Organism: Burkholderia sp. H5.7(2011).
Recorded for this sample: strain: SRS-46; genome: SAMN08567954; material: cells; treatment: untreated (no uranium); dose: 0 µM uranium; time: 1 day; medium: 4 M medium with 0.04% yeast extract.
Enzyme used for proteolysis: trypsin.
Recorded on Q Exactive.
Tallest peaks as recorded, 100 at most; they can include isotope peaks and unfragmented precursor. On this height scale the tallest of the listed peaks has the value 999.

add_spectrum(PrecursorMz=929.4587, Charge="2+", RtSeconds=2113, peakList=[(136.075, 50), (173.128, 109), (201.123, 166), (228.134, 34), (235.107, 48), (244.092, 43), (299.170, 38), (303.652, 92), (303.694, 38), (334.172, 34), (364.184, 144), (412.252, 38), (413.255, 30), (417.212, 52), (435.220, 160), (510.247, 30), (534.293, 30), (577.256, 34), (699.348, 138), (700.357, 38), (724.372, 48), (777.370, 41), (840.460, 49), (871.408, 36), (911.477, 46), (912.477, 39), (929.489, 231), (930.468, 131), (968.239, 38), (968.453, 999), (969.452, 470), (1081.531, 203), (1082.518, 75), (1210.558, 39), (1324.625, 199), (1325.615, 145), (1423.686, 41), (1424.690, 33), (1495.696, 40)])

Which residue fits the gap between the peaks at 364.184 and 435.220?
Delta = 71.036; match: alanine (A) (residue mass 71.037).

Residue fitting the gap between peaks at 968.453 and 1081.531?
The match is leucine or isoleucine (L/I): gap 113.078, residue mass 113.084.

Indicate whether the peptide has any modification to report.
No, none to report.

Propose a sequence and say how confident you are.
TVYAVNELPGDNGPAGQR, almost certain, 99%

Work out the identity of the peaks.
imm Y = 136.08 | a2 = 173.13 | b2 = 201.12 | int YA = 235.11 | int NE = 244.09 | int VYA = 334.17 | b3 = 364.18 | b4-H2O = 417.21 | b4 = 435.22 | b5 = 534.29 | y7 = 699.35 | y7 13C = 700.36 | b7 = 777.37 | y9 = 871.41 | y10 = 968.45 | y10 13C = 969.45 | y11 = 1081.53 | y12 = 1210.56 | y13 = 1324.63 | y14 = 1423.69 | y14 13C = 1424.69

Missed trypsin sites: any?
No, none.

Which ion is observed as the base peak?
Assignment for m/z 968.453: y10, i.e. the last 10 residues (PGDNGPAGQR), charge 1+.